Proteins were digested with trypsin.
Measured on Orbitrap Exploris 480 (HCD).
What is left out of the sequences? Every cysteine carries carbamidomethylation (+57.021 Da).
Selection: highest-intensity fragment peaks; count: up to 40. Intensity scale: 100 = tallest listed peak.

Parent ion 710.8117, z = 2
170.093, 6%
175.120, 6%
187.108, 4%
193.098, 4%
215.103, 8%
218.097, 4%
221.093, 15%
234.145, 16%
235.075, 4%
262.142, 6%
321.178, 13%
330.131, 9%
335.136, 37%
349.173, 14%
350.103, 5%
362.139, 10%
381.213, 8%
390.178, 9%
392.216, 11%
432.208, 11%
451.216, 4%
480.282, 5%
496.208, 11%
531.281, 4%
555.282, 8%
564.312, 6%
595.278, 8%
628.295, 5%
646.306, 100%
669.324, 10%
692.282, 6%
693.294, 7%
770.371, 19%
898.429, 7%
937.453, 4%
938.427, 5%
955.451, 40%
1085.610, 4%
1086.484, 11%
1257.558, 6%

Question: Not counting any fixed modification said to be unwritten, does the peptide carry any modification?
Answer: No reportable modification.

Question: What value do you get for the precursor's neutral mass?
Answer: Subtract 1.00728 from the m/z and multiply the result by 2: 1419.609 Da.

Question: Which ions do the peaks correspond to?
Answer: 234.145 y2+, 321.178 y3+, 392.216 y4+, 555.282 y5+, 669.324 y6+, 770.371 y7+, 898.429 y8+, 955.451 y9+, 1086.484 y10+, 1257.558 y12+, 221.093 b2+, 335.136 b3+, 938.427 y9-NH3+, 193.098 a2+

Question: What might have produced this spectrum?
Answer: YGNMGQTNYASSK
Confidence: secure

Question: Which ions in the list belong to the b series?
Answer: b2 and b3.

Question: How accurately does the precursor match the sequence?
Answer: theoretical_mz=710.8117; error=0.0 ppm.

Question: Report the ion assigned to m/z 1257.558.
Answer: Identity of m/z 1257.558: y12+ - the last 12 residues (GNMGQTNYASSK), charge 1+.